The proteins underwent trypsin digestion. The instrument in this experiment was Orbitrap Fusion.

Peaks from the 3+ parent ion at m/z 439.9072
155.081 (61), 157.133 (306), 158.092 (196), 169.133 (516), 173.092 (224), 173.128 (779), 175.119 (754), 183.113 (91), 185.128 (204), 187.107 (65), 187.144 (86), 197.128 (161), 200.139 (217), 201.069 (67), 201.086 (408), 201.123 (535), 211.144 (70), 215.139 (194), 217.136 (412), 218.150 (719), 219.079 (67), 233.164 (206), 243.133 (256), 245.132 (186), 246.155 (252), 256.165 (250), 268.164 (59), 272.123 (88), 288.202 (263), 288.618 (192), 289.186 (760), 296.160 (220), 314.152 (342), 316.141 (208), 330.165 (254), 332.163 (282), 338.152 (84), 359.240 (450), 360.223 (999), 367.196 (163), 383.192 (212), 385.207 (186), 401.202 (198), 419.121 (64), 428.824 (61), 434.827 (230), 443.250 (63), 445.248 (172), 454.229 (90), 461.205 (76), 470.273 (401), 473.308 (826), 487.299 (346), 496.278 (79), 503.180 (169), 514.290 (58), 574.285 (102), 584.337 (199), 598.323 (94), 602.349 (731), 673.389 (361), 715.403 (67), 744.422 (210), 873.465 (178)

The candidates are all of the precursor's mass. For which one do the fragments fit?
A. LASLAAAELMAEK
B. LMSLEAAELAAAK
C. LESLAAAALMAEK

Answer: B
b and y ions matched in the spectrum: 2 for A, 12 for B and 6 for C.

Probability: 0.99
Assignments:
internal LA-CO: 157.133
internal EA-CO: 173.092
internal LA: 185.128
y2-H2O: 200.139
internal MS-H2O: 201.069
internal EA: 201.086
y2-NH3: 201.123
internal LE-CO: 215.139
a2: 217.136
y2: 218.150
internal MS: 219.079
internal LE: 243.133
b2: 245.132
internal LAA: 256.165
internal EAA: 272.123
y3: 289.186
b3-H2O: 314.152
internal SLE: 330.165
b3: 332.163
y4: 360.223
internal LEAA: 385.207
internal SLEA: 401.202
b4: 445.248
internal MSLE: 461.205
y5: 473.308
b5: 574.285
y6-H2O: 584.337
y6: 602.349
y7: 673.389
y8: 744.422
y9: 873.465